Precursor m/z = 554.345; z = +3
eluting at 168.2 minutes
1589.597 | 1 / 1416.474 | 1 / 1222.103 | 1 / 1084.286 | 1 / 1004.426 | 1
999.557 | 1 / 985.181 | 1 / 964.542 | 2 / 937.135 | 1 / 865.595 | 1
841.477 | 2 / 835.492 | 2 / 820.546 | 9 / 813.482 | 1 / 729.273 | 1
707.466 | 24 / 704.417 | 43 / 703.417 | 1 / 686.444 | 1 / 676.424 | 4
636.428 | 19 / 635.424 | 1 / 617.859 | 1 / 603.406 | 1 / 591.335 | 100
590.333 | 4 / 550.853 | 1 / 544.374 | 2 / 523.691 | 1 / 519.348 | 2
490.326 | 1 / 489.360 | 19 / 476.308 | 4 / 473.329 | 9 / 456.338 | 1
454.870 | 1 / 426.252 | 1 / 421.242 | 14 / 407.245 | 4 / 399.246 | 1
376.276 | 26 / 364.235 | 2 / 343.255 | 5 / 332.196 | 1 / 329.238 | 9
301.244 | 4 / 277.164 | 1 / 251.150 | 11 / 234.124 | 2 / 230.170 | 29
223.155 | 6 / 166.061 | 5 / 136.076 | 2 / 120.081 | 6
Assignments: 376.276 y1 | 489.360 y2 | 636.428 y3 | 707.466 y4 | 820.546 y5 | 329.238 b1 | 476.308 b2 | 591.335 b3 | 704.417 b4 | 841.477 b5 | 421.242 b5++ | 301.244 a1 | 676.424 a4 | 813.482 a5 | 223.155 int. IH-CO | 251.150 int. IH | 332.196 int. LAF | 364.235 int. IHL | 120.081 immonium F | 230.170 tag ion
Leading candidate: (+229.16)-VFDIHLAFLK(+229.16) (99%)
PTMs: a TMT 6/10/11-plex tag on the N-terminus and a TMT 6/10/11-plex tag on K10
Molecular formula: C76[13C]8H131N15[15N]2O17
Monoisotopic mass: 1660.0118 Da
Cleavages seen: 9 of 9
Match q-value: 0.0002
Source protein: Dedicator of cytokinesis protein 11 (DOCK11, Q5JSL3)
Position in protein: 1436-1445
Measured neutral mass: 1660.013 Da

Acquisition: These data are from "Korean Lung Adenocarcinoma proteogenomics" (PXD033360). The sample originates from Homo sapiens. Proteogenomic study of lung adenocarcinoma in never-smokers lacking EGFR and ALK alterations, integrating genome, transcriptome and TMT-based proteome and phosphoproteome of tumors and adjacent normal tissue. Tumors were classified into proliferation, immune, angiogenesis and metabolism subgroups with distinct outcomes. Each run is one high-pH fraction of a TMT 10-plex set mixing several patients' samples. Enzymatic digestion was performed using trypsin. The mass spectrometer used was Q Exactive, with HCD as the fragmentation method.